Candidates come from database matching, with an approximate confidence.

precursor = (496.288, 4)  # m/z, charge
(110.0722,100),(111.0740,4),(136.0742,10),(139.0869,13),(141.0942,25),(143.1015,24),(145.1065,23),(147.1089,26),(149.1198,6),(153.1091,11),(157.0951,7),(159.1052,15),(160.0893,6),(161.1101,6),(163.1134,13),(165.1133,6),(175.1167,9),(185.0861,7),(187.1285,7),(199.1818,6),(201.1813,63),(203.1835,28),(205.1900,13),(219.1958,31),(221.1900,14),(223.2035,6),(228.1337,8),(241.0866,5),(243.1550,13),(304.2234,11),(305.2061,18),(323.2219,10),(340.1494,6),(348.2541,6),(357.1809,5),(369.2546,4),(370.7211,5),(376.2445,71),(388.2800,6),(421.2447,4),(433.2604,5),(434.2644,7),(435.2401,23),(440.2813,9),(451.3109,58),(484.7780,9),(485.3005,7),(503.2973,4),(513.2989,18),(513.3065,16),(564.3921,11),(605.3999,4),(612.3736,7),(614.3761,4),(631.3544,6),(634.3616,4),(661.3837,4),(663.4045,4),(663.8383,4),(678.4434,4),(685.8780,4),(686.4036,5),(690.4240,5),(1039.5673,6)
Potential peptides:
- (+304.21)-AHVQEVAQHNLK(+304.21)	confident
Modified residues: an iTRAQ 8-plex tag on the N-terminus and an iTRAQ 8-plex tag on K12; Chemical formula: C73[13C]14H144N26[15N]2O24; Calculated monoisotopic mass: 1981.1319 Da; Explained intensity: 37%; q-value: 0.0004; Organism: Homo sapiens
Peaks accounted for:
(110.0722,100) = imm(H),(111.0740,4) = imm(H) 13C,(136.0742,10) = none,(139.0869,13) = none,(141.0942,25) = none,(143.1015,24) = none,(145.1065,23) = none,(147.1089,26) = none,(149.1198,6) = none,(153.1091,11) = none,(157.0951,7) = none,(159.1052,15) = none,(160.0893,6) = none,(161.1101,6) = none,(163.1134,13) = none,(165.1133,6) = none,(175.1167,9) = none,(185.0861,7) = none,(187.1285,7) = none,(199.1818,6) = none,(201.1813,63) = none,(203.1835,28) = none,(205.1900,13) = none,(219.1958,31) = none,(221.1900,14) = none,(223.2035,6) = none,(228.1337,8) = none,(241.0866,5) = none,(243.1550,13) = none,(304.2234,11) = none,(305.2061,18) = none,(323.2219,10) = none,(340.1494,6) = none,(348.2541,6) = a1,(357.1809,5) = none,(369.2546,4) = none,(370.7211,5) = b4^2,(376.2445,71) = b1,(388.2800,6) = none,(421.2447,4) = none,(433.2604,5) = none,(434.2644,7) = none,(435.2401,23) = b5^2,(440.2813,9) = none,(451.3109,58) = y1,(484.7780,9) = b6^2,(485.3005,7) = none,(503.2973,4) = none,(513.2989,18) = none,(513.3065,16) = b2,(564.3921,11) = y2,(605.3999,4) = none,(612.3736,7) = b3,(614.3761,4) = none,(631.3544,6) = none,(634.3616,4) = none,(661.3837,4) = parent^3,(663.4045,4) = none,(663.8383,4) = none,(678.4434,4) = y3,(685.8780,4) = y9^2,(686.4036,5) = none,(690.4240,5) = none,(1039.5673,6) = b7

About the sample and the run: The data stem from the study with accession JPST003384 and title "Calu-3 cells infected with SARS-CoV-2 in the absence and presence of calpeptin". Sample origin: Homo sapiens. Protease for the digest: trypsin. The spectra were recorded on TripleTOF 5600.